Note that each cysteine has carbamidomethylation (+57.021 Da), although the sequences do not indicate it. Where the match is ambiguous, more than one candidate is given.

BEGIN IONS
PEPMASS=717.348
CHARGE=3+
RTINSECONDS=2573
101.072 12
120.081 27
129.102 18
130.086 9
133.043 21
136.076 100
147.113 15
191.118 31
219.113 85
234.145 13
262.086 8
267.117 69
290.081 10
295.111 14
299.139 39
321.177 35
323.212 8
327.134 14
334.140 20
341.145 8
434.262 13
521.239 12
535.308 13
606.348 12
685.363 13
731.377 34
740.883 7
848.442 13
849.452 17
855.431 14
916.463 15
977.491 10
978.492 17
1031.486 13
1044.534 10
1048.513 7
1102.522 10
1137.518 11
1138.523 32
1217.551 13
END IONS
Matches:
1. YYNPDQPPKPGMIDSATQK (0.60)
Measured neutral mass: 2149.022 Da
Interpreted peaks:
101.07 → Q immonium
129.10 → y1-H2O
130.09 → y1-NH3
136.08 → Y immonium
147.11 → y1
299.14 → a2
327.13 → b2
341.15 → PDQ internal
685.36 → y13^2+
740.88 → y14-NH3^2+
855.43 → y16^2+

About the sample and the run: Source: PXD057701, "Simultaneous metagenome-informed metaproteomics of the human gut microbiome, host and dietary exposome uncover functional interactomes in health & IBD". Species listed for the study: Homo sapiens and Mus musculus. Peptides were produced with trypsin as the protease. MS2 fragmentation method: HCD.